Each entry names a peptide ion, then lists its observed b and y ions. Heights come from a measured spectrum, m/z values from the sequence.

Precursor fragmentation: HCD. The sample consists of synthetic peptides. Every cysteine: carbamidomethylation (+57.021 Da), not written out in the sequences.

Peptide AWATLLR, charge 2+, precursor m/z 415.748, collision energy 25
175.119	30	y1
251.671	1	y4++
258.124	285	b2
288.203	19	y2
329.161	21	b3
380.229	25	y6++
401.287	37	y3
430.208	3	b4
502.335	213	y4
573.372	999	y5
759.451	26	y6

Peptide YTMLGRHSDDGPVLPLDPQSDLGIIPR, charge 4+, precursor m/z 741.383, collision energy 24
175.119	21	y1
265.118	7	b2
272.172	230	y2
316.157	12	b8+++
334.726	19	y6++
385.256	224	y3
435.756	12	y8++
444.200	5	b12+++
498.340	103	y4
499.785	11	y9++
514.917	10	b14+++
547.268	17	b15+++
548.311	999	y10++
555.361	580	y5
588.759	14	b10++
605.825	82	y11++
617.269	18	b11++
623.305	15	b17+++
655.656	27	b18+++
665.796	18	b12++
668.445	117	y6
698.342	23	b19+++
710.893	78	y13++
715.330	353	b13++
722.365	17	b6
727.353	74	b20+++
765.695	15	b21+++
771.872	958	b14++
783.472	115	y7
803.390	18	b22+++
820.398	36	b15++
822.397	36	b23+++
870.504	249	y8
876.941	155	b16++
934.454	847	b17++
982.980	19	b18++
998.563	32	y9
1047.010	41	b19++
1061.483	11	b9
1095.616	80	y10
1148.039	84	b21++
1176.510	18	b10
1233.092	40	b23++
1289.634	19	b24++
1429.653	13	b13
1542.737	23	b14

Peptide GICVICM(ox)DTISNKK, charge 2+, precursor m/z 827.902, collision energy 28
147.113	121	y1
171.113	77	b2
331.143	999	b3
389.251	83	y3
430.212	596	b4
476.283	408	y4
543.296	121	b5
690.414	82	y6
742.849	561	y12++
952.477	91	y8
1112.507	549	y9
1225.592	367	y10
1324.660	107	y11